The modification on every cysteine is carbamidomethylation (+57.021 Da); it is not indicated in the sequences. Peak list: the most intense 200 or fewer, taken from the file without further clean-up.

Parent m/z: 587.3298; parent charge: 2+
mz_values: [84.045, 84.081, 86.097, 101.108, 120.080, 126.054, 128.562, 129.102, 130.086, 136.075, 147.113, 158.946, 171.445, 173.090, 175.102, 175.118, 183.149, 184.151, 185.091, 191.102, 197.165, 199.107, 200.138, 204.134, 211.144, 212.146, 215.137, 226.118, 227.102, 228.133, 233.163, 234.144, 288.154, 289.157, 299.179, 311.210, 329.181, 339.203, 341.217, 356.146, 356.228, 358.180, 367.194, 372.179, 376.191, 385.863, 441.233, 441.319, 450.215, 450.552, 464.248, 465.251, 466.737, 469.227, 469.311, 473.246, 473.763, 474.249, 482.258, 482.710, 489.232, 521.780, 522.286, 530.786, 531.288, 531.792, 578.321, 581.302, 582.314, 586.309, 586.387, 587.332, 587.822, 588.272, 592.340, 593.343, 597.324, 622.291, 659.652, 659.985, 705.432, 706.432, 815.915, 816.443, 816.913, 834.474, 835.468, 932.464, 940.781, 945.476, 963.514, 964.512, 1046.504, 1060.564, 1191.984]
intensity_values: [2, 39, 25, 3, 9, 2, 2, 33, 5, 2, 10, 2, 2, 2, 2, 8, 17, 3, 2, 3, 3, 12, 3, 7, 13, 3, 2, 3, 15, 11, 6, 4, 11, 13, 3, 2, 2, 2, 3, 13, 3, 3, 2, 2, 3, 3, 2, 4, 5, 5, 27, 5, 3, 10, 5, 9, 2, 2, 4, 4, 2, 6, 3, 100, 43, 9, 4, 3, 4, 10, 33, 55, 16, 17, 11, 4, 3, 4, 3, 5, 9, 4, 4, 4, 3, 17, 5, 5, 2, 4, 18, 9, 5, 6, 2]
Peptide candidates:
#1 LPEEIKPYGK: high, 99%
PTMs: none | Calculated mass: 1172.6441 Da | Mass error: +0.8 ppm | Intensity explained: 66% | Bonds covered: 9 of 9 | Source protein: YugJ (BATR1942_13530, A0ABN3ZCA4) | Location: 22-31 | Species: Bacillus atrophaeus | Precursor neutral mass: 1172.645 Da | Order taken from the database: none
Peak assignments: {"84.045": "Imm-E-H2O", "84.081": "Imm-K-NH3", "86.097": "Imm-L/I", "101.108": "Imm-K", "129.102": "y1-H2O", "130.086": "y1-NH3", "136.075": "Imm-Y", "147.113": "y1", "183.149": "a2", "184.151": "a2 13C", "199.107": "int PE-CO", "204.134": "y2", "211.144": "b2", "212.146": "b2 13C", "227.102": "int PE", "356.146": "int PEE", "367.194": "y3", "441.233": "a4", "464.248": "y4", "465.251": "y4 13C", "469.227": "b4", "482.258": "y8^2+", "521.780": "y9-H2O^2+", "522.286": "y9-H2O^2+ 13C", "530.786": "y9^2+", "531.288": "y9^2+ 13C", "531.792": "y9^2+ 13C2", "578.321": "precursor-H2O^2+", "582.314": "b5", "587.332": "precursor^2+", "592.340": "y5", "593.343": "y5 13C", "597.324": "int PEEIK", "705.432": "y6", "706.432": "y6 13C", "834.474": "y7", "963.514": "y8", "964.512": "y8 13C", "1060.564": "y9"}

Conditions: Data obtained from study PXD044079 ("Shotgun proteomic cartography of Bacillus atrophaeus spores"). Organism of origin: Bacillus atrophaeus ATCC 9372. Experimental condition: strain: ATCC 9372; material: spores; extract: SDS-PAGE single band, trypsin digest. Proteolysis: trypsin. The instrument in this experiment was Q Exactive HF.